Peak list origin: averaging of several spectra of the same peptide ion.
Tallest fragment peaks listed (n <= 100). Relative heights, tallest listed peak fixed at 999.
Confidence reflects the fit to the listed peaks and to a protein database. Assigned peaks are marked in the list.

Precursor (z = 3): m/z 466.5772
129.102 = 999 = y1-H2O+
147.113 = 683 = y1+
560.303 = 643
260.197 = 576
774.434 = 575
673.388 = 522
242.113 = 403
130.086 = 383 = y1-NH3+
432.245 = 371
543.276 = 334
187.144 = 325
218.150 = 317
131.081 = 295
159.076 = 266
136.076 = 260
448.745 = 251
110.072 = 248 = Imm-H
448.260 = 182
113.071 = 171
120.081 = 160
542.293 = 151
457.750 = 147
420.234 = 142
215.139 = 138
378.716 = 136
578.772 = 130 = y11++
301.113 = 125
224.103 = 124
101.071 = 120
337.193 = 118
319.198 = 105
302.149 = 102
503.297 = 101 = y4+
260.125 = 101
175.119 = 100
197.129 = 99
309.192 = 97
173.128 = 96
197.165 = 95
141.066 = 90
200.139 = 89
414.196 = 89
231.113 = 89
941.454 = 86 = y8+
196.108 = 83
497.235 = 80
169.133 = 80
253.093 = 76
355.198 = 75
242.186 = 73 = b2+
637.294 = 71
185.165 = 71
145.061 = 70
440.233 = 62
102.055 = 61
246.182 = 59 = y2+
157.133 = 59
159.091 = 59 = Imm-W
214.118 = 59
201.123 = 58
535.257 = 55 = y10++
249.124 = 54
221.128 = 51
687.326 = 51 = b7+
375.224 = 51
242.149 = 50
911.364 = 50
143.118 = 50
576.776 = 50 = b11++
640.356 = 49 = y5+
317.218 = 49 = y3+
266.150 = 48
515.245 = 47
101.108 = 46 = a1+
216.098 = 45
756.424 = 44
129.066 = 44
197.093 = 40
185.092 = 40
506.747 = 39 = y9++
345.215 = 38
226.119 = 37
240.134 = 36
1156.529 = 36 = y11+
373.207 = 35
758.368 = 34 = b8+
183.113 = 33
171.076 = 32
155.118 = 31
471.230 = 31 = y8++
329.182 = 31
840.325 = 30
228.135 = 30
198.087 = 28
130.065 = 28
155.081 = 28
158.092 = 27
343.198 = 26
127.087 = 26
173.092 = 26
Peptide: KISGADDAHWAVK
Confidence in the match: 0.99
Theoretical neutral mass: 1396.7099 Da; Explained intensity: 25%; Bond coverage: 10 of 12; Taxon: Escherichia coli

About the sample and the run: Origin (species): Escherichia coli. These are HCD spectra.